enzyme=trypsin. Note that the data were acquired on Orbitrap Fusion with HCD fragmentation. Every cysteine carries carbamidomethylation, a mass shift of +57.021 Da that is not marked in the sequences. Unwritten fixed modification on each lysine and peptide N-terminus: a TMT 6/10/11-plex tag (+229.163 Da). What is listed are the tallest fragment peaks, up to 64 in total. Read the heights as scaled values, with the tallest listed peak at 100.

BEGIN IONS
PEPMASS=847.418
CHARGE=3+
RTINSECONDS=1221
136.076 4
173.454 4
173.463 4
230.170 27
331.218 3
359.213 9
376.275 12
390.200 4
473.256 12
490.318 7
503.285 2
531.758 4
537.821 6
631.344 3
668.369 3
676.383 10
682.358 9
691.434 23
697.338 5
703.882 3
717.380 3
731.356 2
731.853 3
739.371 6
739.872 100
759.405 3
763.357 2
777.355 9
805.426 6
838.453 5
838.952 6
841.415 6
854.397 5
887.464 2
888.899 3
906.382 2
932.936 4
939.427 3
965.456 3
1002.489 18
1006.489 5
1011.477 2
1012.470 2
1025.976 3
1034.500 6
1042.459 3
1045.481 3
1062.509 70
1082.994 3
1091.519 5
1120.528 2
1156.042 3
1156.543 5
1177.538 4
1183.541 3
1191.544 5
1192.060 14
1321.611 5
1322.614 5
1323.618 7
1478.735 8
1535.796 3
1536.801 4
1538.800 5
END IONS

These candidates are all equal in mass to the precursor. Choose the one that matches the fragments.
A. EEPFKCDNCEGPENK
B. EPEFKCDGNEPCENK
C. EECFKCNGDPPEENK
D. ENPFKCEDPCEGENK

Best fit: D
b and y ion matches: 10 for A, 7 for B, 6 for C and 19 for D.

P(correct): 0.99
Peaks accounted for: y1 (376.275), y2 (490.318), y4 (676.383), y5 (805.426), y6 (965.456), y7 (1062.509), y7++ (531.758), y8 (1177.538), y13++ (1034.500), y14++ (1091.519), b1 (359.213), b2 (473.256), b4 (717.380), b5++ (537.821), b7++ (682.358), b8 (1478.735), b8++ (739.872), b11++ (932.936), b14++ (1082.994), y7-NH3 (1045.481), b8-NH3++ (731.356), a1 (331.218), p-H2O+++ (841.415), internal PFKCED (1006.489), cleaved tag (230.170), b8-NH3++ isotope (731.853)